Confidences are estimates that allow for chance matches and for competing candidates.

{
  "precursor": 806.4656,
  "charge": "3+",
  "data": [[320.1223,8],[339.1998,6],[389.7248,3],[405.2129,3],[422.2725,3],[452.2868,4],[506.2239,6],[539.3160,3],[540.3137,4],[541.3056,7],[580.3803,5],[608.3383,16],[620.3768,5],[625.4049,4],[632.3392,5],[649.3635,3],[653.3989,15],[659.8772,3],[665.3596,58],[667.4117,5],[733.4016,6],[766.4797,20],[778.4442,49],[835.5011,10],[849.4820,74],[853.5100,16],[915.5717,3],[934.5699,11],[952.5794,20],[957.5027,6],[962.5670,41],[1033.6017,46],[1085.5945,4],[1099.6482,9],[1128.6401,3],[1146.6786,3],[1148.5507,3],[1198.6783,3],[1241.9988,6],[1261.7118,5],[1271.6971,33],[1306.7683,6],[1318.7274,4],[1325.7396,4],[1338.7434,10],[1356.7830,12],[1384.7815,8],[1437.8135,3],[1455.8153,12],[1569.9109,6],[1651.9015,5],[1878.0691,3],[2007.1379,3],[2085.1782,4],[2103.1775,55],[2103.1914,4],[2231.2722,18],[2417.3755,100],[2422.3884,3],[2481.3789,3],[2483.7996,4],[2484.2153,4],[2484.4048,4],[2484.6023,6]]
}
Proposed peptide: SVKPQILSVFGDIALAIGGEFKK (0.99)
Intensity explained: 79% | Source protein: Importin subunit beta-1 (Kpnb1, P70168) | Location: 708-730 | Taxon: Mus musculus | Measured neutral mass: 2416.375 Da | Stretches of unproven order: S1-V2, P4-Q5, G19-E20, F21-K23
Identified fragments: int FGD = 320.1223 | int PQI = 339.1998 | y7++ = 389.7248 | int EFK = 405.2129 | y3 = 422.2725 | int PQIL = 452.2868 | int PQILS = 539.3160 | b5 = 540.3137 | y5 = 608.3383 | a6 = 625.4049 | b6 = 653.3989 | y6 = 665.3596 | y14++ = 733.4016 | b7 = 766.4797 | y7 = 778.4442 | b8-H2O = 835.5011 | y8 = 849.4820 | b8 = 853.5100 | b9-H2O = 934.5699 | b9 = 952.5794 | y9 = 962.5670 | y10 = 1033.6017 | b10 = 1099.6482 | y11 = 1146.6786 | y12 = 1261.7118 | b12 = 1271.6971 | y13 = 1318.7274 | a13 = 1356.7830 | b13 = 1384.7815 | b14-H2O = 1437.8135 | b14 = 1455.8153 | y16 = 1651.9015 | y18 = 1878.0691 | y20-H2O = 2085.1782 | y20 = 2103.1914 | y21 = 2231.2722 | precursor = 2417.3755

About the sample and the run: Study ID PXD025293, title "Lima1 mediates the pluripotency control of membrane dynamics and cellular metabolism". Taxonomy: Mus musculus. The study examines the role of Lima1 in mouse embryos and pluripotent stem cells, including its control by the naive pluripotency circuit and its function in membrane blebbing and mitochondrial energetics. This proteomics dataset identifies potential Lima1 interactors by proximity-dependent biotinylation followed by enrichment of biotinylated peptides. Sample details: treatment: proximity-dependent biotinylation of Lima1 interactors; extract: anti-biotin antibody enrichment of biotinylated peptides. The sample was digested using trypsin. Mass spectrometer: timsTOF Pro. Processing: isotope clusters collapsed and converted to charge 1; other peaks left as measured.